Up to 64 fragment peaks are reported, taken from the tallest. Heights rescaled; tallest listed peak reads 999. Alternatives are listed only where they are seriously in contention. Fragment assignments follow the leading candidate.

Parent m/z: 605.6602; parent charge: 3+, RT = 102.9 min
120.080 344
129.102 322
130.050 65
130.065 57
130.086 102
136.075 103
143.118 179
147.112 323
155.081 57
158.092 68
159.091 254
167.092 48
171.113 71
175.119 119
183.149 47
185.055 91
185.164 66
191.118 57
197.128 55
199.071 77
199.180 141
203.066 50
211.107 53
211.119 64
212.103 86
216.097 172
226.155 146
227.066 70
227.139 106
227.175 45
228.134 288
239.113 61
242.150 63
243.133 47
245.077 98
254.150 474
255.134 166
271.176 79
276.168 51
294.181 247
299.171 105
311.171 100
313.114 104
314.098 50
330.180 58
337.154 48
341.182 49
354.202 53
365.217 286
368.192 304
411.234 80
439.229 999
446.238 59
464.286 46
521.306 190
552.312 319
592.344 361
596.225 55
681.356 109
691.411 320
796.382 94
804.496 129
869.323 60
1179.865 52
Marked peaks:
mz,ion
120.08,F immonium
129.10,y1-H2O
130.09,y1-NH3
143.12,VA-CO internal
147.11,y1
171.11,VA internal
185.06,DS-H2O internal
203.07,DS internal
216.10,SQ internal
226.16,a2
227.07,ED-H2O internal
228.13,VAG internal
242.15,QL internal
243.13,LE internal
245.08,ED internal
254.15,b2
276.17,y2-H2O
294.18,y2
299.17,GGAL internal
311.17,b3
365.22,y3
368.19,b4
411.23,a5
439.23,b5
464.29,y4
521.31,y5
552.31,b6
592.34,y6
681.36,b7
691.41,y7
796.38,b8
804.50,y8
Sequence: [+26.0157]-VQGGALEDSQLVAGVAFK (probable, 85%) or none of these (outside chance, 15%)
Precursor mass error: +0.7 ppm
Protein match: T-complex protein 1 subunit eta (CCT7, Q99832)
Location: 200-217
Organism: Homo sapiens
Observed mass: 1813.959 Da
Stretches of unproven order: V1-Q2, S9-Q10

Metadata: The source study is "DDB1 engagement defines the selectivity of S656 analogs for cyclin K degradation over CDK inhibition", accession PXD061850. The origin of the sample is Homo sapiens. Experimental condition: strain: OCI-AML5; material: cells. Digest: trypsin. Run on Q Exactive HF, fragmented with HCD.